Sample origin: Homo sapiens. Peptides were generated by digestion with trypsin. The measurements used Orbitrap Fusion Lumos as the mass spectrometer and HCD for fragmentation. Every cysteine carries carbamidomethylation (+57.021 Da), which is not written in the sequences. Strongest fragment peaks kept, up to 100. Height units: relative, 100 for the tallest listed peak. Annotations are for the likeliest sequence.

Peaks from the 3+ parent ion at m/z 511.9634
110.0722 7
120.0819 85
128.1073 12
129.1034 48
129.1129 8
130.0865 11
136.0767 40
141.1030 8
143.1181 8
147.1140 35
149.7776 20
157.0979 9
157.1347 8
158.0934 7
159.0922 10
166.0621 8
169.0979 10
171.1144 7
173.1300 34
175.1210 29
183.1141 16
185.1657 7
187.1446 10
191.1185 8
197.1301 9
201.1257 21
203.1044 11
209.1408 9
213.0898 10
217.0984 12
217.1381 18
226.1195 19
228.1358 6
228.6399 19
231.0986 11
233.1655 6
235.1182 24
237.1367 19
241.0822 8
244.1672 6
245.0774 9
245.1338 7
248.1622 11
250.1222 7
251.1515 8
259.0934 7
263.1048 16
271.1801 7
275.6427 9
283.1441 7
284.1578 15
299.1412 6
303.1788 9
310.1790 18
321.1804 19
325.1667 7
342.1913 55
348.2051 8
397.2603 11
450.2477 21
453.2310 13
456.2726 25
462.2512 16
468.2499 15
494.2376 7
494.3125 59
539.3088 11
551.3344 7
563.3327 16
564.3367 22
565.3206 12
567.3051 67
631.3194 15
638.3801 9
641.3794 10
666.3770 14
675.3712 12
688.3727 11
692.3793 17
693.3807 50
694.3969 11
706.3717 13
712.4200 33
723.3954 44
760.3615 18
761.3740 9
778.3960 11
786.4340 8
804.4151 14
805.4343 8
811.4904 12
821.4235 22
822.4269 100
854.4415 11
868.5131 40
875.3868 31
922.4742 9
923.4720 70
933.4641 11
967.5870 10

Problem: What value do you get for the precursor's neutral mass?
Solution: 1532.868 Da, i.e. (m/z − 1.00728) × 3.

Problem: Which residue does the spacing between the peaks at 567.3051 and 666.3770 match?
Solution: The spacing comes out at 99.0719. That corresponds to valine (V), residue mass 99.0684.

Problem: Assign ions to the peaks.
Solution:
| m/z | ion |
|---|---|
| 110.0722 | imm H |
| 120.0819 | imm F |
| 129.1034 | y1-H2O |
| 129.1129 | a1 |
| 130.0865 | y1-NH3 |
| 147.1140 | y1 |
| 228.1358 | int GVA |
| 275.6427 | b5-NH3^2 |
| 283.1441 | int ANP |
| 284.1578 | b5^2 |
| 325.1667 | b3-NH3 |
| 342.1913 | b3 |
| 348.2051 | y6-NH3^2 |
| 397.2603 | y3 |
| 453.2310 | int AFPH |
| 494.3125 | y4 |
| 539.3088 | a5 |
| 567.3051 | b5 |
| 638.3801 | a6 |
| 641.3794 | y5 |
| 666.3770 | b6 |
| 694.3969 | b13^2 |
| 706.3717 | b7-NH3 |
| 712.4200 | y6 |
| 723.3954 | b7 |
| 805.4343 | b8-NH3 |
| 811.4904 | y7 |
| 868.5131 | y8 |
| 967.5870 | y9 |

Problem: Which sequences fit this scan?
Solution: RANPQVGVAFPHIK (99%)

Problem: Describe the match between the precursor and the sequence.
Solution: A theoretical m/z of 511.9598 puts the error at +7.0 ppm.

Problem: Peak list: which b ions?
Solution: b3, b5, b6, b7 and b13.

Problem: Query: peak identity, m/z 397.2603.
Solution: Assignment for m/z 397.2603: y3, i.e. the last 3 residues (HIK), charge 1+.